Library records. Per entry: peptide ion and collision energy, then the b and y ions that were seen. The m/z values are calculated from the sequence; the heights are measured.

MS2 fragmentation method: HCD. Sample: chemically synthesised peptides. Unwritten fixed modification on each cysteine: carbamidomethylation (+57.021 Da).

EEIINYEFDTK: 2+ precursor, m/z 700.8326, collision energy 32
(147.11,70) [y1]
(248.16,370) [y2]
(259.09,999) [b2]
(363.19,200) [y3]
(372.18,240) [b3]
(485.26,10) [b4]
(510.26,360) [y4]
(639.30,270) [y5]
(802.36,310) [y6]
(916.40,719) [y7]
(1029.49,400) [y8]
(1142.57,130) [y9]

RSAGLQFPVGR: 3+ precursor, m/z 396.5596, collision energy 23
(175.12,10) [y1]
(214.63,290) [y4 2+]
(232.14,30) [y2]
(243.15,30) [b5 2+]
(288.17,70) [y5 2+]
(307.17,110) [b6 2+]
(331.21,70) [y3]
(372.20,220) [b4]
(380.71,20) [b7 2+]
(428.26,999) [y4]
(485.28,380) [b5]
(575.33,340) [y5]
(613.34,619) [b6]
(703.39,20) [y6]
(760.41,100) [b7]

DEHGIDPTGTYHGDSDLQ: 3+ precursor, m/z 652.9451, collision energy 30
(147.08,999) [y1]
(260.16,110) [y2]
(382.14,200) [b3]
(382.66,20) [b7 2+]
(433.19,20) [b8 2+]
(439.16,160) [b4]
(552.24,140) [b5]
(662.28,60) [b12 2+]
(667.27,380) [b6]
(690.79,20) [b13 2+]
(748.31,50) [b14 2+]
(764.32,10) [b7]
(791.82,60) [b15 2+]
(849.34,709) [b16 2+]
(865.37,10) [b8]
(905.88,80) [b17 2+]
(1023.44,20) [b10]
(1092.46,10) [y10]
(1186.50,30) [b11]

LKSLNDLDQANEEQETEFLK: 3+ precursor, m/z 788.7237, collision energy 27
(147.11,476) [y1]
(242.19,337) [b2]
(260.20,314) [y2]
(329.22,58) [b3]
(336.19,23) [b6 2+]
(407.27,441) [y3]
(442.30,93) [b4]
(447.73,105) [y7 2+]
(450.25,139) [b8 2+]
(512.25,46) [y8 2+]
(514.27,197) [b9 2+]
(536.31,302) [y4]
(549.79,163) [b10 2+]
(556.35,105) [b5]
(576.77,23) [y9 2+]
(606.81,163) [b11 2+]
(633.80,151) [y10 2+]
(637.36,581) [y5]
(669.31,46) [y11 2+]
(733.34,81) [y12 2+]
(735.86,163) [b13 2+]
(766.40,825) [y6]
(784.46,360) [b7]
(790.86,46) [y13 2+]
(799.89,70) [b14 2+]
(847.40,58) [y14 2+]
(864.41,93) [b15 2+]
(894.46,964) [y7]
(899.48,430) [b8]
(961.93,35) [y16 2+]
(979.45,46) [b17 2+]
(1023.50,999) [y8]
(1027.54,302) [b9]
(1052.99,58) [b18 2+]
(1061.99,35) [y18 2+]
(1098.58,441) [b10]
(1109.53,35) [b19 2+]
(1152.54,500) [y9]
(1212.62,139) [b11]
(1266.58,534) [y10]
(1337.62,186) [y11]
(1341.66,93) [b12]
(1465.68,35) [y12]
(1470.71,46) [b13]
(1580.71,23) [y13]

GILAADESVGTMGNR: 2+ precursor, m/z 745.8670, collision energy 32
(171.11,400) [b2]
(175.12,160) [y1]
(284.20,779) [b3]
(289.16,40) [y2]
(346.18,180) [y3]
(355.23,230) [b4]
(426.27,80) [b5]
(477.22,170) [y4]
(533.24,10) [y10 2+]
(541.30,30) [b6]
(635.29,999) [y6]
(660.81,20) [y13 2+]
(734.36,350) [y7]
(757.37,20) [b8]
(821.39,639) [y8]
(950.44,490) [y9]
(1014.51,90) [b11]
(1065.46,859) [y10]
(1136.50,959) [y11]
(1207.54,669) [y12]
(1320.62,130) [y13]

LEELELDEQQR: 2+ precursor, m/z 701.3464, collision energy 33
(175.12,150) [y1]
(243.13,999) [b2]
(303.18,80) [y2]
(372.18,629) [b3]
(431.24,160) [y3]
(485.26,90) [b4]
(560.28,340) [y4]
(614.30,50) [b5]
(675.31,549) [y5]
(788.39,749) [y6]
(917.43,719) [y7]
(1030.52,420) [y8]
(1159.56,470) [y9]
(1288.60,60) [y10]

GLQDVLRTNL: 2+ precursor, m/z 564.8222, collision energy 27
(132.10,50) [y1]
(171.11,240) [b2]
(246.14,60) [y2]
(299.17,170) [b3]
(347.19,70) [y3]
(391.73,10) [b7 2+]
(414.20,180) [b4]
(442.25,10) [b8 2+]
(479.77,330) [y8 2+]
(499.27,30) [b9 2+]
(503.29,440) [y4]
(513.27,180) [b5]
(536.31,20) [y9 2+]
(616.38,829) [y5]
(626.35,50) [b6]
(715.45,300) [y6]
(782.45,190) [b7]
(830.47,999) [y7]
(883.50,100) [b8]
(958.53,390) [y8]
(997.54,60) [b9]

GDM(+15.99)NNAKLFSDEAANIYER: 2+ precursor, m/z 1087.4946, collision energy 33
(175.12,230) [y1]
(304.16,90) [y2]
(320.09,80) [b3]
(434.13,60) [b4]
(467.22,250) [y3]
(548.18,80) [b5]
(580.31,110) [y4]
(619.21,190) [b6]
(694.35,150) [y5]
(747.31,40) [b7]
(765.39,160) [y6]
(778.39,180) [y13 2+]
(813.91,60) [y14 2+]
(836.43,240) [y7]
(860.39,180) [b8]
(870.93,60) [y15 2+]
(927.95,70) [y16 2+]
(965.47,440) [y8]
(1001.47,140) [y17 2+]
(1007.46,70) [b9]
(1080.50,200) [y9]
(1167.53,699) [y10]
(1209.52,40) [b11]
(1314.60,999) [y11]
(1427.68,679) [y12]
(1555.78,220) [y13]
(1626.81,70) [y14]

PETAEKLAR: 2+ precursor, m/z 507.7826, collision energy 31
(175.12,130) [y1]
(227.10,569) [b2]
(246.16,90) [y2]
(328.15,160) [b3]
(344.21,20) [y6 2+]
(359.24,110) [y3]
(394.73,350) [y7 2+]
(399.19,40) [b4]
(459.26,210) [y8 2+]
(487.34,250) [y4]
(528.23,50) [b5]
(616.38,200) [y5]
(656.33,30) [b6]
(687.41,300) [y6]
(769.41,20) [b7]
(788.46,999) [y7]
(840.45,30) [b8]
(917.51,400) [y8]

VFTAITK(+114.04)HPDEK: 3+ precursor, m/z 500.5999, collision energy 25
(147.11,20) [y1]
(247.14,170) [b2]
(276.16,110) [y2]
(348.19,30) [b3]
(419.23,10) [b4]
(484.74,60) [y7 2+]
(488.24,90) [y4]
(541.29,130) [y8 2+]
(576.80,170) [y9 2+]
(612.82,10) [b10 2+]
(625.29,60) [y5]
(627.33,999) [y10 2+]
(700.86,300) [y11 2+]
(867.43,20) [y6]
(968.48,60) [y7]
(1081.56,20) [y8]

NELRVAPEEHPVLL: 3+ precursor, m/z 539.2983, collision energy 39
(132.10,999) [y1]
(244.09,158) [b2]
(245.19,280) [y2]
(257.14,105) [b4 2+]
(306.68,35) [b5 2+]
(357.18,53) [b3]
(441.31,158) [y4]
(467.26,105) [y8 2+]
(513.28,315) [b4]
(519.76,18) [b9 2+]
(588.29,876) [b10 2+]
(612.35,210) [b5]
(636.82,263) [b11 2+]
(683.38,350) [b6]
(686.35,140) [b12 2+]
(909.48,245) [b8]
(933.50,123) [y8]
(1038.52,894) [b9]
(1175.58,280) [b10]

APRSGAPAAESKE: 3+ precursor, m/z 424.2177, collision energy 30
(148.06,50) [y1]
(169.10,90) [b2]
(235.13,20) [b5 2+]
(270.65,30) [b6 2+]
(276.16,110) [y2]
(282.14,10) [y5 2+]
(319.17,340) [b7 2+]
(325.20,20) [b3]
(354.69,80) [b8 2+]
(363.19,220) [y3]
(366.18,380) [y7 2+]
(469.25,220) [b5]
(492.23,110) [y4]
(540.29,999) [b6]
(551.78,10) [y11 2+]
(563.27,320) [y5]
(600.30,30) [y12 2+]
(634.30,240) [y6]
(637.34,30) [b7]
(708.38,120) [b8]
(731.36,80) [y7]
(779.42,30) [b9]

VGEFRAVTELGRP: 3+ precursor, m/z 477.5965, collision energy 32
(116.07,180) [y1]
(157.10,60) [b2]
(286.14,30) [b3]
(329.19,80) [y3]
(442.28,170) [y4]
(571.32,100) [y5]
(573.32,250) [y10 2+]
(589.31,40) [b5]
(637.85,180) [y11 2+]
(660.35,60) [b6]
(666.36,999) [y12 2+]
(672.37,70) [y6]
(759.41,30) [b7]
(842.47,40) [y8]